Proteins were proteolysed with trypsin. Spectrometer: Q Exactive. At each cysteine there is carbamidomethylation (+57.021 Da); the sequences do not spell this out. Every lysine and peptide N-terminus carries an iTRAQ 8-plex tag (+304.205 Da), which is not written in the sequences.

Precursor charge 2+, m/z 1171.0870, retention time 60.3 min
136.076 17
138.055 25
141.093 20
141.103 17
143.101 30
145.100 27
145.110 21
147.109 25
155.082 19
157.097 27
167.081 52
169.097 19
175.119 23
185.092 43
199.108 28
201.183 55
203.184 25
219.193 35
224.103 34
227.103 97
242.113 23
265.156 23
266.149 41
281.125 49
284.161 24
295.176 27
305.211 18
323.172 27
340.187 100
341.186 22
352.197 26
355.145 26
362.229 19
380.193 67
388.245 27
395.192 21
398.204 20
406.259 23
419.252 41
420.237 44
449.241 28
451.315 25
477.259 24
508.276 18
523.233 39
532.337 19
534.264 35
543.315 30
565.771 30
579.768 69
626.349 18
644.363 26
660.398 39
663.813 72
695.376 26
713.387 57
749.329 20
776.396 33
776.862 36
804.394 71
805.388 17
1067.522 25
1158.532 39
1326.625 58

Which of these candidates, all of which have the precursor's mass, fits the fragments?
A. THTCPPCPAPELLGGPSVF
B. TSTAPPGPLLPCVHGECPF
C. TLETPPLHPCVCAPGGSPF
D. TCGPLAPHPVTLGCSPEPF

A, that is, THTCPPCPAPELLGGPSVF.

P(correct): 99%
Matched peaks: 265.156 [y2] | 449.241 [y4] | 406.259 [b1] | 543.315 [b2] | 644.363 [b3] | 804.394 [b4] | 1158.532 [b7] | 1326.625 [b9] | 663.813 [b9(2+)] | 776.862 [b11(2+)] | 626.349 [b3-H2O] | 776.396 [a4] | 305.211 [cleaved tag]